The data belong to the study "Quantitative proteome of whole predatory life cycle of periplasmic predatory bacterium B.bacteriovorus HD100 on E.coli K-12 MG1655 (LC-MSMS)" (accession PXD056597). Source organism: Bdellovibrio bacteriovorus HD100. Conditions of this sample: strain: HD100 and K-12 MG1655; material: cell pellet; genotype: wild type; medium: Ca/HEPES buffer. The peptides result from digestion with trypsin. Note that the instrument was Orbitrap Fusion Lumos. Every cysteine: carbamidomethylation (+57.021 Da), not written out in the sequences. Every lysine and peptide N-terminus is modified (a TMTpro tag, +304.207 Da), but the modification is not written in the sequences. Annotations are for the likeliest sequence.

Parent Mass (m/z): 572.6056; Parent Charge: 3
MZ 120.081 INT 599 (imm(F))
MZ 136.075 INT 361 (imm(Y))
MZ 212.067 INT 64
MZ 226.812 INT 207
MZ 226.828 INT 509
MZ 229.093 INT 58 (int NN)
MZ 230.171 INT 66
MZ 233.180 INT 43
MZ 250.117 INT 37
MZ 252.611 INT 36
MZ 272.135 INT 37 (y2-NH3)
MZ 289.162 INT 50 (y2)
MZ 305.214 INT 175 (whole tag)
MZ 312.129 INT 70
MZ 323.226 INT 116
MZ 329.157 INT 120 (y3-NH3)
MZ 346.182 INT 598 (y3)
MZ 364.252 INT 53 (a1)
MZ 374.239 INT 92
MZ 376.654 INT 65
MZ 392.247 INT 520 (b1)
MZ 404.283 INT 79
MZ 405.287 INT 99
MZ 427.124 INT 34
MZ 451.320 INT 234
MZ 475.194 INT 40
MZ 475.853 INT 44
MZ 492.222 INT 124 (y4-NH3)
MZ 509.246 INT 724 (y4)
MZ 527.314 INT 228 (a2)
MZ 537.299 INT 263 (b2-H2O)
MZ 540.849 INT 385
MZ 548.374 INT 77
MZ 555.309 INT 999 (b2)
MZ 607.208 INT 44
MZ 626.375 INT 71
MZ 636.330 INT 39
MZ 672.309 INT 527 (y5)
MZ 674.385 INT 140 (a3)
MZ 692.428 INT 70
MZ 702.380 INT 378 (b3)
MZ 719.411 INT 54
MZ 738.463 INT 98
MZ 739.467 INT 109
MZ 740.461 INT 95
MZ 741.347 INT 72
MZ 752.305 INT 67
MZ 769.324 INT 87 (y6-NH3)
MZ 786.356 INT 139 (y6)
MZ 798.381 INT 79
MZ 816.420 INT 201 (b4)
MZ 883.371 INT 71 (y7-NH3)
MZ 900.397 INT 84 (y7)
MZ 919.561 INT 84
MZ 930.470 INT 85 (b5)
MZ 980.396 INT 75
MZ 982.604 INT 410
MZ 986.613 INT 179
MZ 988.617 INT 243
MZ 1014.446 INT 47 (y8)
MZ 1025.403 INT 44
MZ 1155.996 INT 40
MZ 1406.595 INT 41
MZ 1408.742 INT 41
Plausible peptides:
1. SYFNNNYYGNR [0.99]
Modifications: only the fixed ones; Error: -4.3 ppm; Intensity explained: 61%; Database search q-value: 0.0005; Organism: Bdellovibrio bacteriovorus; Precursor neutral mass: 1714.795 Da; Order taken from the database: N10-R11